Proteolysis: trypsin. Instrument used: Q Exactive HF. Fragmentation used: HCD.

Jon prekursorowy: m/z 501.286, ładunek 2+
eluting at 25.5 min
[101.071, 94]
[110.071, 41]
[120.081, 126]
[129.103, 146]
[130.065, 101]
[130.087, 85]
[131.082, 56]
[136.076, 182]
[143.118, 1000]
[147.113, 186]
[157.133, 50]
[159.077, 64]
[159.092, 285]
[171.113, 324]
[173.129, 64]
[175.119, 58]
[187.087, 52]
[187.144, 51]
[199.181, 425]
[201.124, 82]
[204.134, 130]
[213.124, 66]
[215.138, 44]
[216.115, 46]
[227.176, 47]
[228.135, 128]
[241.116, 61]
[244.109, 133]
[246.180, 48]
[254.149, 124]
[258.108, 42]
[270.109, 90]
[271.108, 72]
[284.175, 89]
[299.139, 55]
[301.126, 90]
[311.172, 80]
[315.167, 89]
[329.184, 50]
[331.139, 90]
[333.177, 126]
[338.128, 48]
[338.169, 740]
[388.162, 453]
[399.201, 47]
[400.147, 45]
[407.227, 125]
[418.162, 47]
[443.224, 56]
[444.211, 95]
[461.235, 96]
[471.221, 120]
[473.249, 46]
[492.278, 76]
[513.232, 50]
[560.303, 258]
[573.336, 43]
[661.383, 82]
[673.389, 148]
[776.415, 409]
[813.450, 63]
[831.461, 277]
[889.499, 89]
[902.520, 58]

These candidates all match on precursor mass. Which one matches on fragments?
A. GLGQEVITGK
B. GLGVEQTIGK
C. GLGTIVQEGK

GLGTIVQEGK, listed as C. Matching b and y ions: 5 for A, 5 for B and 10 for C.

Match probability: 99%
Fragment matches:
y1+: 147.113
y2+: 204.134
y3+: 333.177
y4+: 461.235
y5+: 560.303
y6+: 673.389
y8+: 831.461
b2+: 171.113
b3+: 228.135
b4+: 329.184
y1-H2O+: 129.103
y1-NH3+: 130.087
y3-H2O+: 315.167
y4-H2O+: 443.224
y4-NH3+: 444.211
y8-H2O+: 813.450
y8-H2O++: 407.227
b4-H2O+: 311.172
a2+: 143.118
p-H2O++: 492.278
Imm-Q: 101.071